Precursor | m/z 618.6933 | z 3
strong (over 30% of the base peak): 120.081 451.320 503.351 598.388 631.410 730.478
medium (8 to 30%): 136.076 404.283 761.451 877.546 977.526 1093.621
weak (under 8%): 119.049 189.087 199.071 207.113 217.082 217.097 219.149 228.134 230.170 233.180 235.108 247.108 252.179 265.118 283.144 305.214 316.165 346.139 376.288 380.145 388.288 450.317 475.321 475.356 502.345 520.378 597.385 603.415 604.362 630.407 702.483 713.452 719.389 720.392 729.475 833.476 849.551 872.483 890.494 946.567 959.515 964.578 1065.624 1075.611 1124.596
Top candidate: [TMTpro]-VVQVFSEYFK[TMTpro]
Est. probability: 99%
Calculated monoisotopic mass: 1853.0584 Da; Bond coverage: 9 of 9; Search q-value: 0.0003; Protein's organism: Rattus norvegicus
Peaks accounted for: 120.081: immonium F, 136.076: immonium Y, 189.087: int SE-28, 199.071: int SE-18, 207.113: int FS-28, 217.082: int SE, 217.097: int FS-18, 228.134: int VQ, 235.108: int FS, 305.214: cleaved tag, 376.288: a1, 380.145: int SEY, 404.283: b1, 451.320: y1, 475.356: a2, 503.351: b2, 598.388: y2, 603.415: a3, 631.410: b3, 702.483: a4, 713.452: b4-17, 730.478: b4, 761.451: y3, 849.551: a5, 872.483: y4-18, 877.546: b5, 890.494: y4, 946.567: b6-18, 959.515: y5-18, 964.578: b6, 977.526: y5, 1065.624: a7, 1075.611: b7-18, 1093.621: b7, 1124.596: y6

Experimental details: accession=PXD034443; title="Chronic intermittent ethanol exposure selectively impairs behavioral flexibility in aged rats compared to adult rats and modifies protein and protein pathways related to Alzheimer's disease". The specimen is from Rattus norvegicus. Sample conditions: material: hippocampus; time: young adult (8 weeks old at start); tmt mix: ethanol gavage and water gavage rats; fraction: 18. Digestion enzyme: trypsin. Acquisition instrument: Q Exactive HF.